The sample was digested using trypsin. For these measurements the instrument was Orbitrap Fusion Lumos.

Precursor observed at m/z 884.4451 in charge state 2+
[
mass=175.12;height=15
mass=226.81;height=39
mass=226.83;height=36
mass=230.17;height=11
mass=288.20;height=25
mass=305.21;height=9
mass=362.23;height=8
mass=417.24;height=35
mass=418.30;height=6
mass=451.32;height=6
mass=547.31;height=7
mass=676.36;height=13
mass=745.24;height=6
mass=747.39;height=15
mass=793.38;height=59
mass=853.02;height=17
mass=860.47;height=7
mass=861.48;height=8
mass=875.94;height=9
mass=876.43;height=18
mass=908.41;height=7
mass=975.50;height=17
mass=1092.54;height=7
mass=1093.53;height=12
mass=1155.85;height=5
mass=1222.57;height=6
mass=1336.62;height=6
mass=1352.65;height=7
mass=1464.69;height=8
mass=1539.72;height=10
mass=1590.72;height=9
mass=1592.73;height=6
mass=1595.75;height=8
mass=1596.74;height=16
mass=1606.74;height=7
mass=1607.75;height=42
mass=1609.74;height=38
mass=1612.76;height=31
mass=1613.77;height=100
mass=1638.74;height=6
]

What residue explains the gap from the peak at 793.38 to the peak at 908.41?
Taking the difference yields 115.03, in agreement with aspartate (D), residue mass 115.03.

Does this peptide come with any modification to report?
Yes, this peptide has a TMTpro tag on the N-terminus.

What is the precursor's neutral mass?
Subtract 1.00728 from the m/z and multiply the result by 2: 1766.876 Da.

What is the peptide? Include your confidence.
[TMTpro]-GANEAIDFNDELR [99%]

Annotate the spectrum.
mz,ion
175.12,y1
288.20,y2
305.21,tag ion
362.23,b1
417.24,y3
547.31,b3
676.36,b4
747.39,b5
793.38,y6
860.47,b6
861.48,b6+i
875.94,parent-NH3²⁺
876.43,parent-NH3²⁺+i
908.41,y7
975.50,b7
1092.54,y9

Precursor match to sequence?
-0.2 ppm, based on a calculated m/z of 884.4453.

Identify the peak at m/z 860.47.
The signal at m/z 860.47 is annotated b6: the first 6 residues (GANEAI), charge 1+.

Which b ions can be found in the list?
b1, b3, b4, b5, b6 and b7.

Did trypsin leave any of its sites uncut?
Zero missed sites.